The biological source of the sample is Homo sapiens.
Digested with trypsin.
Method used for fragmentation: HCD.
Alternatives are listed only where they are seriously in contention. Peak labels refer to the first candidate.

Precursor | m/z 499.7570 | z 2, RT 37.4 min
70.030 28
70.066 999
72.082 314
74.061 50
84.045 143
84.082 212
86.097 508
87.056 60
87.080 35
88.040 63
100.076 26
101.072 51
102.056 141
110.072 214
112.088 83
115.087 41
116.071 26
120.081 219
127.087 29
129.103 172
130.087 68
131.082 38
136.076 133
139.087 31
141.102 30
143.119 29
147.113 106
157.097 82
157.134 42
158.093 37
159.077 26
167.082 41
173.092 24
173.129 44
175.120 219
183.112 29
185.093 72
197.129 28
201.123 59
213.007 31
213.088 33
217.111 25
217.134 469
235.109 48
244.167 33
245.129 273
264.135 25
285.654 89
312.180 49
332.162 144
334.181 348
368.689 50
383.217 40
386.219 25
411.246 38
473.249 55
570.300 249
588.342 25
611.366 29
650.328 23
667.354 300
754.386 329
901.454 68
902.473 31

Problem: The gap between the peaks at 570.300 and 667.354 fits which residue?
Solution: gap=97.054; residue=proline (P); residue mass=97.053

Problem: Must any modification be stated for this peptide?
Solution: The answer is no.

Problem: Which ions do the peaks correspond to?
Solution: 175.120 is y1 +R, 386.219 is y4 +GPG, 473.249 is y5 +S, 570.300 is y6 +P, 285.654 is y6(2+), 667.354 is y7 +P, 334.181 is y7(2+), 754.386 is y8 +S, 901.454 is y9 +F, 245.129 is b2 +PF, 332.162 is b3 +S, 158.093 is y1-NH3, 650.328 is y7-NH3, 368.689 is y8-H2O(2+), 217.134 is a2, 157.097 is int. SP-CO, 167.082 is int. SP-H2O, 185.093 is int. SP, 235.109 is int. FS, 70.066 is imm(P), 112.088 is imm(R-NH3), 120.081 is imm(F)

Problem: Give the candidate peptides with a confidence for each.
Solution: PFSPPSGPGR (confidence 99%)

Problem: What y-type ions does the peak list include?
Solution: y1, y4, y5, y6, y7, y8 and y9.

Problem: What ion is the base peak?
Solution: For m/z 70.066, the assignment is imm(P): the immonium ion of proline.